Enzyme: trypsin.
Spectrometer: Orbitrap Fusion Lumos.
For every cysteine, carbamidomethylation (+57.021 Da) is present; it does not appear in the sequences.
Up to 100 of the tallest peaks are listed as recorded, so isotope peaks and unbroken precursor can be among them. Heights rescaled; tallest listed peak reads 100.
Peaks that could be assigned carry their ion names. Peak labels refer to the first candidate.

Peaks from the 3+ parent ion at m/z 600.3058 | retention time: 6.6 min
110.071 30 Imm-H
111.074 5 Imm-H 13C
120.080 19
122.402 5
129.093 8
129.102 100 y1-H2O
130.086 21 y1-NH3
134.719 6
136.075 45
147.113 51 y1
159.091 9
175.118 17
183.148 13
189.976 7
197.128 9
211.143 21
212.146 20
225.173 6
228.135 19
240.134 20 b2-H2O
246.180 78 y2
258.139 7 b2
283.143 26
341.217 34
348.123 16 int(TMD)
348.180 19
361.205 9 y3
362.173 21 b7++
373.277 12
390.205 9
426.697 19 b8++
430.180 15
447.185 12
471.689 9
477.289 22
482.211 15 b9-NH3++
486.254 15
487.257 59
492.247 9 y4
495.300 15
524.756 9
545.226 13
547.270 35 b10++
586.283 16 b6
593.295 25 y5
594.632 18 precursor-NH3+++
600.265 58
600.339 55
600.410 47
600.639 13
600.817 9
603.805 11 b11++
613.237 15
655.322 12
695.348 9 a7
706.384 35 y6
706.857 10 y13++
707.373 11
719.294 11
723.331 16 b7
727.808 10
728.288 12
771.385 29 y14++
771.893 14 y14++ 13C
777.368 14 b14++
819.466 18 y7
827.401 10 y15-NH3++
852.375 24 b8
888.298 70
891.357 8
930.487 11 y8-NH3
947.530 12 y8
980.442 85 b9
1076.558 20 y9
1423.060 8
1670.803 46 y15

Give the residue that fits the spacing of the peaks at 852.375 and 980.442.
The step is 128.067; glutamine (Q) has residue mass 128.059 and matches it.

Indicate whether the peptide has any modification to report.
No, none.

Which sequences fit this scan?
KEEAAGHEQILTMDVK
Reliability: 0.99

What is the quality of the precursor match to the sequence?
The theoretical m/z is 600.3050, which gives an error of +1.4 ppm.

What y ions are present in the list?
y1, y2, y3, y4, y5, y6, y7, y8, y9, y13, y14 and y15.

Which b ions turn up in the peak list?
b2, b6, b7, b8, b9, b10, b11 and b14.

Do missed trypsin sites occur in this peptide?
Missed cleavages: 1; C-terminal to K1.